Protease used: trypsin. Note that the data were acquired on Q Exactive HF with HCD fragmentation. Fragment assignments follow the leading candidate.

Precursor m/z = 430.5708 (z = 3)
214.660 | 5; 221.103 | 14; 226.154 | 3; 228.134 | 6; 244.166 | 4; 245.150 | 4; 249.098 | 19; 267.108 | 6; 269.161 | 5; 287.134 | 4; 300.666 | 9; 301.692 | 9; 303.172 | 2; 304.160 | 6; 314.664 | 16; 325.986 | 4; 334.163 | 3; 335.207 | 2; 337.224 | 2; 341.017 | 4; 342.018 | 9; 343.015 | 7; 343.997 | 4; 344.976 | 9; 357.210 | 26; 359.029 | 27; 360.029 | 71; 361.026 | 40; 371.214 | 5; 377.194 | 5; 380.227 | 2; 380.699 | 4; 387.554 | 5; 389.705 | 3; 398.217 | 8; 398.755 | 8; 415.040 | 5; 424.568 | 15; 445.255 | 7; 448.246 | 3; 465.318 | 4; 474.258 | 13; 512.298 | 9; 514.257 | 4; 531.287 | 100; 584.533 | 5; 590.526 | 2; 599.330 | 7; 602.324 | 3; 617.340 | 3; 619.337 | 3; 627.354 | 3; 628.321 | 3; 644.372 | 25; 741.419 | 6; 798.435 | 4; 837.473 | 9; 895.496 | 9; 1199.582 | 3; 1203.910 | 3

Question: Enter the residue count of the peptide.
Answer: The peptide is 11 residues long.

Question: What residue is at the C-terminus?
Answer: Arginine, symbol R.

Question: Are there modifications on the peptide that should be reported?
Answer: Yes, as follows: acetylation on K9.

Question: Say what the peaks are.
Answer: 226.154 internal KP | 228.134 internal GK[+42.0106] | 249.098 b2-H2O | 267.108 b2 | 287.134 y2-NH3 | 304.160 y2 | 314.664 b6-H2O²⁺ | 371.214 y6²⁺ | 377.194 b3-H2O | 380.227 internal KPGP | 387.554 y10³⁺ | 424.568 p-H2O³⁺ | 448.246 y8²⁺ | 474.258 y3 | 512.298 y9²⁺ | 514.257 y4-NH3 | 531.287 y4 | 627.354 y5-NH3 | 628.321 b6-H2O | 644.372 y5 | 741.419 y6 | 798.435 y7 | 895.496 y8

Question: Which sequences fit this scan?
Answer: EHKPGPIGK[+42.0106]ER (confidence 99%)